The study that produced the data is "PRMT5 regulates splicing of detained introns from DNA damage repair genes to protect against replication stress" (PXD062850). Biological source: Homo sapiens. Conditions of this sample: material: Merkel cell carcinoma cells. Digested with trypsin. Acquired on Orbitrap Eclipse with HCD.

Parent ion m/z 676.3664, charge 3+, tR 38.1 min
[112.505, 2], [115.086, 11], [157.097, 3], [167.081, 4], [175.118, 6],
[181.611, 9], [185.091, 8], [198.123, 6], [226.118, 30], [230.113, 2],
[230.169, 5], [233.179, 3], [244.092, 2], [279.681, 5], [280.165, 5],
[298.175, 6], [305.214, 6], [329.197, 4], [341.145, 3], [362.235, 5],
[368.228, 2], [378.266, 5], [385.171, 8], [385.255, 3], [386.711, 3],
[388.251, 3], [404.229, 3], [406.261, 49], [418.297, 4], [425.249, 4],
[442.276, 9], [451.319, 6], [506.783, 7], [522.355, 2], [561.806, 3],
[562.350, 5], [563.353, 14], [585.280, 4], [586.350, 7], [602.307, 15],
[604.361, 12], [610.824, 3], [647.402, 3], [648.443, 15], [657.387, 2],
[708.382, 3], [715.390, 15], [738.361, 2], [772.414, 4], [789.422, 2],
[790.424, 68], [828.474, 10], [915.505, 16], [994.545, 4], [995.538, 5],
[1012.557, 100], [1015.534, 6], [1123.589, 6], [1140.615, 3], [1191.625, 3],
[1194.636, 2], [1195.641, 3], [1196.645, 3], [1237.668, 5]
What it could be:
* [TMTpro]-TPTADPQPSLLC[Carbamidomethyl]GPLR (prob. 0.99)
Calculated monoisotopic mass: 2026.0842 Da
Precursor mass error: -3.4 ppm
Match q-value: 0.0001
Taxon: Homo sapiens
Measured neutral mass: 2026.077 Da
Peak annotations: y1 (175.118), y3 (385.255), y4 (442.276), y5 (602.307), y6 (715.390), y7 (828.474), y8 (915.505), y9 (1012.557), y9^2 (506.783), y10 (1140.615), y11 (1237.668), b1 (406.261), b3 (604.361), b5 (790.424), b7 (1015.534), y3-NH3 (368.228), y4-NH3 (425.249), y5-NH3 (585.280), y9-H2O (994.545), y9-NH3 (995.538), y10-NH3 (1123.589), y10-H2O^2 (561.806), y11-NH3^2 (610.824), b3-H2O (586.350), b4-H2O (657.387), b5-H2O (772.414), a1 (378.266), internal-PS-CO (157.097), internal-PS-H2O (167.081), internal-PS (185.091), internal-PQ-CO (198.123), internal-PQ (226.118), internal-PSL-H2O (280.165), internal-PSL (298.175), internal-DPQ (341.145), internal-PTAD (385.171), intact tag (305.214)